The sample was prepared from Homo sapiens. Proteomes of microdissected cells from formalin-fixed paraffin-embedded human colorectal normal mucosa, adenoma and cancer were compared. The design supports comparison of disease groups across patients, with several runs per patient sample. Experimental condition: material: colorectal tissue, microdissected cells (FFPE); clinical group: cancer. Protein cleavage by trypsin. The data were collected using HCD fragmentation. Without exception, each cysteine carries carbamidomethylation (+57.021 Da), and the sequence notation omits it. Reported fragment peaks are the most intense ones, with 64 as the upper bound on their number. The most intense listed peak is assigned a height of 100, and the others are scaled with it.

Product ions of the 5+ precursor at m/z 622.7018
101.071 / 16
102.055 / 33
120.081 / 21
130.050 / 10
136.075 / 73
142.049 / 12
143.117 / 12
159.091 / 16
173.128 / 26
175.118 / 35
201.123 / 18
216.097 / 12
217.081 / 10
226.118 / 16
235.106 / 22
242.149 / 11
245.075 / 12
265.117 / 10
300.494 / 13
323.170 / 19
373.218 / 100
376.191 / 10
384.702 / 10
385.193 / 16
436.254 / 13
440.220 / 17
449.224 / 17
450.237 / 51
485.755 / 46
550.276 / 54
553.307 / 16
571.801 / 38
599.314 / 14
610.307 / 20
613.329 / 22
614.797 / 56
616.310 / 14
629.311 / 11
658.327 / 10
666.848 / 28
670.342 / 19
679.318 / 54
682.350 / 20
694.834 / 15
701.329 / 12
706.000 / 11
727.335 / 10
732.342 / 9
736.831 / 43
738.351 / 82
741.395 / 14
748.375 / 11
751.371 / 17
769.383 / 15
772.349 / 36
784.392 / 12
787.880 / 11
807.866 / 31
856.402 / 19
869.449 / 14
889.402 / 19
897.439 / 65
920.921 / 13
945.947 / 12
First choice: IRGPEESQPPQLYAADEEEAPGTRDPTR
Certainty: 99%
Mods: none
Calculated monoisotopic mass: 3108.4748 Da
Backbone bonds with an ion: 17 of 27
Protein: Exosome complex component MTR3 (EXOSC6, Q5RKV6)
Species: Homo sapiens
Stretches of unproven order: I1-E5, P10-Q11, P21-D25, P26-T27
Fragment assignments:
101.07 → immonium Q
102.06 → immonium E
136.08 → immonium Y
175.12 → y1
216.10 → int. SQ
217.08 → int. ES
226.12 → int. QP
235.11 → int. YA
242.15 → int. QL
245.08 → int. DE
300.49 → y8 3+
323.17 → int. QPP
373.22 → y3
376.19 → b7-H2O 2+
385.19 → b7 2+
436.25 → int. PPQL
440.22 → b8-H2O 2+
449.22 → b8 2+
450.24 → y8 2+
485.76 → y9 2+
550.28 → y10 2+
553.31 → b5
599.31 → int. PPQLY
610.31 → b11 2+
614.80 → y11 2+
658.33 → b12-NH3 2+
666.85 → b12 2+
679.32 → y12 2+
682.35 → b6
706.00 → y19 3+
736.83 → y13 2+
738.35 → y20 3+
748.38 → b13 2+
751.37 → b7-H2O
769.38 → b7
772.35 → y14 2+
807.87 → y15 2+
869.45 → a8
889.40 → y16 2+
897.44 → b8
945.95 → y17 2+